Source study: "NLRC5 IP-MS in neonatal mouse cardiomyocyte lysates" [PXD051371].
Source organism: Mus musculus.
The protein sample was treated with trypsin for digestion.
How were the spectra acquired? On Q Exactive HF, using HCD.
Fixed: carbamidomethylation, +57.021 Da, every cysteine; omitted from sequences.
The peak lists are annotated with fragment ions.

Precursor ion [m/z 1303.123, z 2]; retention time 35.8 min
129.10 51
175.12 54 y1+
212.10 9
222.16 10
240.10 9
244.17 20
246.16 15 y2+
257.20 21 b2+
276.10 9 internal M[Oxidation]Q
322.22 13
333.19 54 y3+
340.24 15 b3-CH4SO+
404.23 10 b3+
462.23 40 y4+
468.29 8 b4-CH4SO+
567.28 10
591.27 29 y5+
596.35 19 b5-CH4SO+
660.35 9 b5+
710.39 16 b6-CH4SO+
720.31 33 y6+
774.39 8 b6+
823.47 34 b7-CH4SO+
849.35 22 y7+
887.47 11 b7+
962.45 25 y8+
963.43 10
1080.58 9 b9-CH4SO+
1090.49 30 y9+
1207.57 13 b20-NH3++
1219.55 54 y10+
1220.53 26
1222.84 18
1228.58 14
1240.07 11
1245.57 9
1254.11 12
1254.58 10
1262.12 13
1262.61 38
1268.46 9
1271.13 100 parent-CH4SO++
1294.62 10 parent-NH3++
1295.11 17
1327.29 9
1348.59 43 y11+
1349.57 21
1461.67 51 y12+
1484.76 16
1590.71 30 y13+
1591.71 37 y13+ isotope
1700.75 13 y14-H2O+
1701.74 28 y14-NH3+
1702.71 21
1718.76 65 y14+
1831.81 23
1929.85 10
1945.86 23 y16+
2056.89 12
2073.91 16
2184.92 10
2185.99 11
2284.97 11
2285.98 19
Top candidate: KKM[Oxidation]QQNIQELEEQLEEEESAR
Probability: 99%
Lower-ranked matches: none in contention
Elemental formula: C106H177N31O43S | Theoretical neutral mass: 2604.2337 Da | Share of listed intensity explained: 66% | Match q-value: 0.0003 | Protein match: Myosin-9 (Myh9, Q8VDD5) | Protein positions: 939-959 | Organism: Mus musculus